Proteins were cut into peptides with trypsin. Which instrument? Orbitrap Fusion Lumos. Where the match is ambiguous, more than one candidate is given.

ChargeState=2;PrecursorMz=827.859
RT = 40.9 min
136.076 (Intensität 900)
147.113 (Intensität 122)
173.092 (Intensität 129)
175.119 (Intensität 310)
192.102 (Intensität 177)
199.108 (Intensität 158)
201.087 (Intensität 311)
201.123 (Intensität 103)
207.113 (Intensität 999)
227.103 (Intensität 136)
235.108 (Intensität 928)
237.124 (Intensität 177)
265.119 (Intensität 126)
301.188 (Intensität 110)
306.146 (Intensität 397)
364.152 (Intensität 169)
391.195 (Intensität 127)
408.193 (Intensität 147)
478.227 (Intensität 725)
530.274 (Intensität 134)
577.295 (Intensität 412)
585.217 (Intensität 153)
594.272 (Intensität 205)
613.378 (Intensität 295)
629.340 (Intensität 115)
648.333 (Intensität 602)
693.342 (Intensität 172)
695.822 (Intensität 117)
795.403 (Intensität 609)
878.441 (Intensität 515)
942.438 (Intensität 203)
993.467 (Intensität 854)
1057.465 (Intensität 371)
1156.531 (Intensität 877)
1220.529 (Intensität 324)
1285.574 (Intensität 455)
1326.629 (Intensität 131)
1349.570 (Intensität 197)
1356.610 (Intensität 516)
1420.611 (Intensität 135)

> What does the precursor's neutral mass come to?
Neutral mass = 2 × (m/z − 1.00728) = 1653.703 Da.

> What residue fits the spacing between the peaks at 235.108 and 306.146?
Peak-to-peak difference 71.038; matches alanine (A), residue mass 71.037.

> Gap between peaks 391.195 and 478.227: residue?
A residue mass of 87.032, that of serine (S), matches the observed gap of 87.032.

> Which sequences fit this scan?
1) AYAEYDMFSVSSER | firm, 99%

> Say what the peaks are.
* 136.076 = imm. Y
* 173.092 = internal-AE-CO
* 175.119 = y1
* 201.087 = internal-AE
* 207.113 = a2
* 235.108 = b2
* 306.146 = b3
* 364.152 = internal-YAE
* 391.195 = y3
* 478.227 = y4
* 577.295 = y5
* 942.438 = y8
* 1057.465 = y9
* 1220.529 = y10
* 1349.570 = y11
* 1420.611 = y12

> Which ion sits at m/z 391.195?
m/z 391.195 is y3: the last 3 residues (SER), charge 1+.

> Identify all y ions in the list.
y1, y3, y4, y5, y8, y9, y10, y11 and y12.